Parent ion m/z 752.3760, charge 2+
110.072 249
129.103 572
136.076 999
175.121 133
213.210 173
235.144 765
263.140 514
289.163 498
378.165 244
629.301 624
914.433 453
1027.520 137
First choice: VYVDLGEVPAGDNR
How sure: fairly confident, 90%
Modified residues: none
Chemical formula: C65H102N18O23
Calculated monoisotopic mass: 1502.7365 Da
Precursor error: +0.6 ppm
Explained intensity: 81%
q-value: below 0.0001
Observed mass: 1502.737 Da
Fragment assignments:
imm Y: 136.076
y1: 175.121
a2: 235.144
b2: 263.140
y2: 289.163
int. YVD: 378.165
y6: 629.301
y9: 914.433
y10: 1027.520

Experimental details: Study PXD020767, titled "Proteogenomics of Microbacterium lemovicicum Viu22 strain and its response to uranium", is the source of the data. Species of origin: Microbacterium sp. LEw-1055. The sample: strain: Viu22. enzyme=trypsin. MS used: Q Exactive HF.